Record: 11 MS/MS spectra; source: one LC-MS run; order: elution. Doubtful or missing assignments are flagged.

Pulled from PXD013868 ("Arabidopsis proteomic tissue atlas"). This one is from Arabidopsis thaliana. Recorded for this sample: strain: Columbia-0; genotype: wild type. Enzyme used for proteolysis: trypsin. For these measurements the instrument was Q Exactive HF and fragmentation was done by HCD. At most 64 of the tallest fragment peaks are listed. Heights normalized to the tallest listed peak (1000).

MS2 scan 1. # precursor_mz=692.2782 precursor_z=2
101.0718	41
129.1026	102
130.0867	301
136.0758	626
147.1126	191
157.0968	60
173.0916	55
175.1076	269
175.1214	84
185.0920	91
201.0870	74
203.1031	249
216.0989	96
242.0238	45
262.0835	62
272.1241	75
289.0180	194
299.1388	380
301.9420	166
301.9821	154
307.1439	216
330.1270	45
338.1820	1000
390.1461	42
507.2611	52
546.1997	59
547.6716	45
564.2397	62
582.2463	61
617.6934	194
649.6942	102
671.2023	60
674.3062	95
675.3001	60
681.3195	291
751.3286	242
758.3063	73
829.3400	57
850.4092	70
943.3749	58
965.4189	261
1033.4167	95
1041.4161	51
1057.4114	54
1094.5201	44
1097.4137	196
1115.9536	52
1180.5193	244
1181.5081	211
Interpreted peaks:
- y1, 147.1126
- y6, 758.3063
- y7, 829.3400
- y8, 943.3749
- y9, 1057.4114
- y1-H2O, 129.1026
- y1-NH3, 130.0867
- a2, 299.1388
- immonium Y, 136.0758
Top hit: YYNNAYM[Oxidation]DADK [85%]
Measured neutral mass: 1382.542 Da
Probably co-isolated: TTSQDVDESIC[Carbamidomethyl]K, 2+, precursor 691.81. Ions: b2 203.1031, y2 307.1439, y4 507.2611, y6 751.3286, y8 965.4189, y10 1180.5193

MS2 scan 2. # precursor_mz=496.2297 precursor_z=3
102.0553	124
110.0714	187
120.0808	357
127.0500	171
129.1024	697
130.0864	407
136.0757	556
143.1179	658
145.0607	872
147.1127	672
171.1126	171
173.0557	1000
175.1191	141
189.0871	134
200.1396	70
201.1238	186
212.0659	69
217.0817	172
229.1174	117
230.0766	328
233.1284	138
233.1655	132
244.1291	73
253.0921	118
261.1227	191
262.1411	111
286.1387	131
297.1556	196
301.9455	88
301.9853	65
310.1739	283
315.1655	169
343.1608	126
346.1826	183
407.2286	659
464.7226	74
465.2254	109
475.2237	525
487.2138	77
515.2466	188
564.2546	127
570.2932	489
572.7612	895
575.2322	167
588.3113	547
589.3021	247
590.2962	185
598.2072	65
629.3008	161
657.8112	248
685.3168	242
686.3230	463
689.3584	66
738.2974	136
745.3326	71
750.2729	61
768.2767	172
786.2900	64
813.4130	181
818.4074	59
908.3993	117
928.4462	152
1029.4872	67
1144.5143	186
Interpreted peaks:
- y1, 175.1191
- y3, 346.1826
- y4, 475.2237
- y5, 588.3113
- b2, 253.0921
- b2++, 127.0500
- b5, 598.2072
- b7, 786.2900
- y5-H2O, 570.2932
- b7-H2O, 768.2767
- immonium E, 102.0553
- immonium H, 110.0714
Top hit: HDETDTSLLENGR [99%]
Measured neutral mass: 1485.667 Da

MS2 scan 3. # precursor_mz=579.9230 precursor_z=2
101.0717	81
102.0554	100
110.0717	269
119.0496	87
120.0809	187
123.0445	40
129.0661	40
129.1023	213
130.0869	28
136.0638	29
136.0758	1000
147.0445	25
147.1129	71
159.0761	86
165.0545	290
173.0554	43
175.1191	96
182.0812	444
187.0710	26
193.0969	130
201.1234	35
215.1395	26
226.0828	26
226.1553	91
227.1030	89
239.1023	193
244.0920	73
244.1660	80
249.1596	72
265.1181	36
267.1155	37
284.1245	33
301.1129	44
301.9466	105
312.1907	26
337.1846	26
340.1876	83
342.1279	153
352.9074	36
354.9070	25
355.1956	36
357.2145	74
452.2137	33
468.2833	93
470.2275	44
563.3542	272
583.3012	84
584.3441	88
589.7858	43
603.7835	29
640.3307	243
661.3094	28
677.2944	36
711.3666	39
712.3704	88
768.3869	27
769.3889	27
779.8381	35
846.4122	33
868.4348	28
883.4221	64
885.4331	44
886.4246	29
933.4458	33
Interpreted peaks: -
Top hit: none found
Measured neutral mass: 1157.831 Da

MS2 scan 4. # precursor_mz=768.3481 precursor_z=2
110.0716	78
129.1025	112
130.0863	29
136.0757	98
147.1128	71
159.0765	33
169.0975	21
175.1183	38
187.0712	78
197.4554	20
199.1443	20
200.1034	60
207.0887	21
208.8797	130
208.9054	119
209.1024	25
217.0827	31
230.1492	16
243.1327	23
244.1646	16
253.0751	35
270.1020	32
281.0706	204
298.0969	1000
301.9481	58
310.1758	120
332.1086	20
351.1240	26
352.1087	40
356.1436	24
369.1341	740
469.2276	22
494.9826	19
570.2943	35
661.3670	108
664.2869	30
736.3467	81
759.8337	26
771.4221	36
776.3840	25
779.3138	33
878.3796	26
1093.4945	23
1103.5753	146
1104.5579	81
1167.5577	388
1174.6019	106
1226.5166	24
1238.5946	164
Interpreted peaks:
- y1, 147.1128
- y2, 310.1758
- y4, 570.2943
- y9, 1167.5577
- y10, 1238.5946
- b2, 298.0969
- b3, 369.1341
- b10, 1226.5166
- y1-H2O, 129.1025
- y1-NH3, 130.0863
- y10-CH4SO, 1174.6019
- b3-H2O, 351.1240
- a2, 270.1020
- p-CH4SO++, 736.3467
- p-NH3++, 759.8337
- internal-AP, 169.0975
- internal-HA, 209.1024
- internal-EI, 243.1327
- internal-PEE, 356.1436
- internal-PEEI, 469.2276
- immonium H, 110.0716
- immonium Y, 136.0757
Top hit: C[Carbamidomethyl]HAPEEIEM[Oxidation]IYK [90%]
Measured neutral mass: 1534.682 Da

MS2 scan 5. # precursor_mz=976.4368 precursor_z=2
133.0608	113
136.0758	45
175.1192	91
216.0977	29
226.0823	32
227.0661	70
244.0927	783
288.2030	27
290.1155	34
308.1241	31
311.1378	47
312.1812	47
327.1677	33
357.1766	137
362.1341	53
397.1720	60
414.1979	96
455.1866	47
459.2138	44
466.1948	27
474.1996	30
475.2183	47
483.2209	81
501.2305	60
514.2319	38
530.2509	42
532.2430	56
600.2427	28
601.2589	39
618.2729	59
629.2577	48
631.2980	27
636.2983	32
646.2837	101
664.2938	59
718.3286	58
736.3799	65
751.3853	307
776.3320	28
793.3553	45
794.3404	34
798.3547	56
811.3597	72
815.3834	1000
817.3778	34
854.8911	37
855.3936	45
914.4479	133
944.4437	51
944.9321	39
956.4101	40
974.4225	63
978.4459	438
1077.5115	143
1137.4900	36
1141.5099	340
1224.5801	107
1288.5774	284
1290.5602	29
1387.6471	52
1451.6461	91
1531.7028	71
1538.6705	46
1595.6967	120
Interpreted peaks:
- y1, 175.1192
- y2, 312.1812
- y3, 459.2138
- y4, 530.2509
- y5, 631.2980
- y6, 718.3286
- y7, 815.3834
- y8, 978.4459
- y9, 1141.5099
- y10, 1288.5774
- y11, 1451.6461
- y12, 1538.6705
- y13, 1595.6967
- y13++, 798.3547
- y14++, 854.8911
- b2, 244.0927
- b3, 357.1766
- b4, 414.1979
- b5, 501.2305
- b6, 664.2938
- b7, 811.3597
- b8, 974.4225
- b9, 1137.4900
- y7-CH4SO, 751.3853
- y8-CH4SO, 914.4479
- y9-CH4SO, 1077.5115
- y10-CH4SO, 1224.5801
- y11-CH4SO, 1387.6471
- y13-CH4SO, 1531.7028
- b2-H2O, 226.0823
- b2-NH3, 227.0661
- b4-NH3, 397.1720
- b5-H2O, 483.2209
- b6-H2O, 646.2837
- b7-H2O, 793.3553
- b7-NH3, 794.3404
- b8-H2O, 956.4101
- a2, 216.0977
- a6, 636.2983
- internal-GSY-H2O, 290.1155
- internal-GSY, 308.1241
- internal-YF, 311.1378
- internal-YFY, 474.1996
- immonium Y, 136.0758
- y14++ isotope, 855.3936
Top hit: DQIGSYFYYPSTAM[Oxidation]HR [99%]
Measured neutral mass: 1950.859 Da

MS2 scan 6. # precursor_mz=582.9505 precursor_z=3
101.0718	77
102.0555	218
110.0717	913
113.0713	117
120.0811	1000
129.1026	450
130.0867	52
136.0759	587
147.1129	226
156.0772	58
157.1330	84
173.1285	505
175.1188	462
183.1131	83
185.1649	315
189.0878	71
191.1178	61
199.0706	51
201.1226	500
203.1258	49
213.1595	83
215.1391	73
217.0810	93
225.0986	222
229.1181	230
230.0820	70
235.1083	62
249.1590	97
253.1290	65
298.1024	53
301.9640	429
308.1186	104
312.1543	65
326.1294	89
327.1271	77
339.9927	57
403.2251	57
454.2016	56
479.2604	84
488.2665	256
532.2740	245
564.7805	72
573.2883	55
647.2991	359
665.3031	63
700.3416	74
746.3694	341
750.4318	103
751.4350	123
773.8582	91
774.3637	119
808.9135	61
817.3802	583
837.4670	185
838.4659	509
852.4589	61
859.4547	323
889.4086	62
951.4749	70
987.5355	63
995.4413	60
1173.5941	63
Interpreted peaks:
- y1, 147.1129
- y6, 774.3637
- y11++, 700.3416
- y12++, 773.8582
- b2, 201.1226
- b7, 817.3802
- y1-H2O, 129.1026
- y1-NH3, 130.0867
- b2-H2O, 183.1131
- a2, 173.1285
Top hit: LSM[Oxidation]DPTRRPWC[Carbamidomethyl]PSK [40%]; else THIYEENLVDEDLR via the M+1 peak [30%]
Measured neutral mass: 1745.830 Da

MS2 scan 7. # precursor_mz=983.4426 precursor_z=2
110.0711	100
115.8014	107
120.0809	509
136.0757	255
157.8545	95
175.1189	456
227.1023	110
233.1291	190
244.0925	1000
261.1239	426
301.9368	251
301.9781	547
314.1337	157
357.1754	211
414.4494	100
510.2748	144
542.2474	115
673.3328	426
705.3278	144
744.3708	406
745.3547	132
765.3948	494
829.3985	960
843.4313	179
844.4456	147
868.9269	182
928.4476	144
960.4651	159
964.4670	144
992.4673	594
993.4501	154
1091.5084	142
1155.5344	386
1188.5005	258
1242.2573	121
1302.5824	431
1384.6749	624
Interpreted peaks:
- y1, 175.1189
- y7, 829.3985
- y8, 992.4673
- y9, 1155.5344
- y10, 1302.5824
- b2, 244.0925
- b3, 357.1754
- y7-CH4SO, 765.3948
- internal-YP-CO, 233.1291
- internal-YP, 261.1239
- immonium H, 110.0711
- immonium F, 120.0809
- immonium Y, 136.0757
Top hit: DQIGSYFYYPTTAM[Oxidation]HR [90%]
Measured neutral mass: 1964.871 Da

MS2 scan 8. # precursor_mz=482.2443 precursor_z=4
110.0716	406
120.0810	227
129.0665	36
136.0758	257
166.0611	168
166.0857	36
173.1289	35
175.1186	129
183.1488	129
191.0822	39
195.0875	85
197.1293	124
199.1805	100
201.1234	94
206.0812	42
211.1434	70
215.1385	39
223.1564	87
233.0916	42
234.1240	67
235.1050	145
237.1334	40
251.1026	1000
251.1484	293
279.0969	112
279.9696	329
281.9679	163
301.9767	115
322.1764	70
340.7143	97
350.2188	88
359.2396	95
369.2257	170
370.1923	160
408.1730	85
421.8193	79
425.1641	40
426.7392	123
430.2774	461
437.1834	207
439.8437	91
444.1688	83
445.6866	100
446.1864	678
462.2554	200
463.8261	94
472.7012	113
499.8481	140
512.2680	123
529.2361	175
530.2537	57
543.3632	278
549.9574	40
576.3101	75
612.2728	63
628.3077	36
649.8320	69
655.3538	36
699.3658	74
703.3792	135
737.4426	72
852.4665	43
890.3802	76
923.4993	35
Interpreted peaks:
- y1, 175.1186
- y3, 359.2396
- y4, 430.2774
- y5, 543.3632
- y6++, 340.7143
- y7, 737.4426
- y7++, 369.2257
- y8, 852.4665
- y8++, 426.7392
- y9, 923.4993
- y9++, 462.2554
- y11++, 576.3101
- y12++, 649.8320
- y13++, 699.3658
- y14+++, 512.2680
- y15+++, 549.9574
- b2, 279.0969
- b4, 529.2361
- b5, 628.3077
- b7, 890.3802
- b7++, 445.6866
- a2, 251.1026
- internal-GH, 195.0875
- internal-IH-CO, 223.1564
- internal-HV, 237.1334
- internal-IH, 251.1484
- internal-IHV, 350.2188
- immonium H, 110.0716
- immonium Y, 136.0758
Top hit: DYIHVM[Oxidation]DLADGHIAALR [99%]
Measured neutral mass: 1924.948 Da

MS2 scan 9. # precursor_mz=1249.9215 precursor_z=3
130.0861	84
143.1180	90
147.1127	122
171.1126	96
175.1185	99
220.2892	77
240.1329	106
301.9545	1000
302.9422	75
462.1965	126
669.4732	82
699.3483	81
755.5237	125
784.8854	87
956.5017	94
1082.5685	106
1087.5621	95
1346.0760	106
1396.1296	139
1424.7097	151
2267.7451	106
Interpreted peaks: -
Top hit: unassigned
Measured neutral mass: 3746.743 Da

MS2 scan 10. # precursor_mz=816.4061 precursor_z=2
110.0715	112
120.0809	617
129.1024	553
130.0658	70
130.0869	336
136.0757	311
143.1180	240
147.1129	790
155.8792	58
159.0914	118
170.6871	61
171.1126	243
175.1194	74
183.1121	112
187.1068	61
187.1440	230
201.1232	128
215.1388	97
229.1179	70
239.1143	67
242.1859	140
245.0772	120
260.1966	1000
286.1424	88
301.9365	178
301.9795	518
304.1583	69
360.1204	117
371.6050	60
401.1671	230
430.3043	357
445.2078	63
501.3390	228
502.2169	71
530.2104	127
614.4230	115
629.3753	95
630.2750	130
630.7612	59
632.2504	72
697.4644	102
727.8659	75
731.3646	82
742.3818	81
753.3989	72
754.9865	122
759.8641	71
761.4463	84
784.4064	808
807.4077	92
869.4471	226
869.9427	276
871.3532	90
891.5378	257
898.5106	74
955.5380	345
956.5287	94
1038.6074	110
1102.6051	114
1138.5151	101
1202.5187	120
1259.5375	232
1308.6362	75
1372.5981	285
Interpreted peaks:
- y1, 147.1129
- y2, 260.1966
- y4, 430.3043
- y5, 501.3390
- y6, 614.4230
- y7, 761.4463
- y8, 898.5106
- y9, 955.5380
- y10, 1102.6051
- y13++, 731.3646
- y14++, 759.8641
- b2, 171.1126
- b3, 286.1424
- b4, 401.1671
- b5, 530.2104
- b8, 871.3532
- b11, 1202.5187
- b12, 1259.5375
- b12++, 630.2750
- b13, 1372.5981
- y1-H2O, 129.1024
- y1-NH3, 130.0869
- y2-H2O, 242.1859
- y7-CH4SO, 697.4644
- y9-CH4SO, 891.5378
- y10-CH4SO, 1038.6074
- y14-CH4SO++, 727.8659
- b11-CH4SO, 1138.5151
- a2, 143.1180
- a5, 502.2169
- p-CH4SO++, 784.4064
- p-H2O++, 807.4077
- internal-DE, 245.0772
- immonium H, 110.0715
- immonium F, 120.0809
Top hit: LGDDEFGHM[Oxidation]LAGILK [99%]
Measured neutral mass: 1630.798 Da

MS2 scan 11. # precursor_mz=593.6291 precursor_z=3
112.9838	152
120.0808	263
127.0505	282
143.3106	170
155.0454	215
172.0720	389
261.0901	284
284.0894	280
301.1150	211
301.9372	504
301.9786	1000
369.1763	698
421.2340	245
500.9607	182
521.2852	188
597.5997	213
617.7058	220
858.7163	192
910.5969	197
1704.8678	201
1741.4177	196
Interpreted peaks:
- y3, 421.2340
- b2, 172.0720
- b3, 301.1150
- b2-NH3, 155.0454
- b3-NH3, 284.0894
Top hit: GNELMEIEESLLHHK [60%]
Measured neutral mass: 1777.865 Da